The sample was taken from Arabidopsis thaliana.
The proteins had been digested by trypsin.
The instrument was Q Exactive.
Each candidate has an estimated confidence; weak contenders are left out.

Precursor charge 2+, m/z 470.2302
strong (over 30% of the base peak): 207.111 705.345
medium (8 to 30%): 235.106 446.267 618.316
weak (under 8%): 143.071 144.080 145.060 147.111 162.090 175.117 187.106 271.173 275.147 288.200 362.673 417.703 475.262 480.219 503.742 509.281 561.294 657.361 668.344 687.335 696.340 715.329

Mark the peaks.
705.345 → y7
207.111 → a2
446.267 → y4
618.316 → y6
235.106 → b2
175.117 → y1
561.294 → y5
687.335 → y7-18
271.173 → y2-17
417.703 → y8-18^2
288.200 → y2
145.060 → internal SG

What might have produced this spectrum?
1. SFSGDSALR | 99%

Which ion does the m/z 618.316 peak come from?
At m/z 618.316: y6, corresponding to the last 6 residues (GDSALR), charge 1+.

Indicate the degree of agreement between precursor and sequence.
Calculated m/z 470.2302 implies an error of +0.1 ppm.

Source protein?
TPR5 (At1g56440, A0A178WG02), residues 365 to 373.

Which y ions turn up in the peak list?
y1, y2, y4, y5, y6 and y7.